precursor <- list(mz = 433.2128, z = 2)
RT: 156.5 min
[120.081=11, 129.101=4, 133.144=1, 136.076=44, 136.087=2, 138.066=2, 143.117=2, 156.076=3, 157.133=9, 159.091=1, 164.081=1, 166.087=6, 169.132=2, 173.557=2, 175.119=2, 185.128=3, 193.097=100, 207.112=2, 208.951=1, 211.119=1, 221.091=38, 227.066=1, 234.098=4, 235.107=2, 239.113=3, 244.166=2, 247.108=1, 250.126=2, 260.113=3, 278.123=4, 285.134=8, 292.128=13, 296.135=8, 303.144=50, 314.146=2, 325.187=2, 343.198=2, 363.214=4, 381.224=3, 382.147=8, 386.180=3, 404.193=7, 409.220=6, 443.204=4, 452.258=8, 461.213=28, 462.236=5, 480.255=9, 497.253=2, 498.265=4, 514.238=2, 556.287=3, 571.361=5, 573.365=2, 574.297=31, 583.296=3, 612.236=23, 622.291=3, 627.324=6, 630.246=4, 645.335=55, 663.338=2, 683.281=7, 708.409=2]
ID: GYALGTHF - high, 99%
Mods: none
Calculated monoisotopic mass: 864.4130 Da
Error: -2.3 ppm
Bond coverage: 6 of 7
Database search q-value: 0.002
Protein: Pyruvate dehydrogenase E1 component (APY09_07250, A0A0V8RT44)
Peptide ends: one end was not made by the enzyme
Fragment assignments: 120.081 [F immonium]; 136.076 [Y immonium]; 157.133 [internal-AL-CO]; 166.087 [y1]; 185.128 [internal-AL]; 193.097 [a2]; 207.112 [internal-YA-CO]; 211.119 [internal-TH-CO]; 221.091 [b2]; 235.107 [internal-YA]; 239.113 [internal-TH]; 278.123 [internal-GTH-H2O]; 285.134 [y2-H2O]; 292.128 [b3]; 296.135 [internal-GTH]; 303.144 [y2]; 343.198 [internal-ALGT]; 386.180 [y3-H2O]; 404.193 [y3]; 409.220 [internal-LGTH]; 443.204 [y4-H2O]; 461.213 [y4]; 462.236 [b5]; 556.287 [y5-H2O]; 574.297 [y5]; 627.324 [y6-H2O]; 645.335 [y6]

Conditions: The material is from Schaalia odontolytica. Experimental condition: material: cell wall; medium: brain heart infusion (BHI) broth; time: 24 h growth; extract: mutanolysin-released cell wall proteins. Digestion was done with trypsin. Instrument of acquisition: Orbitrap Fusion.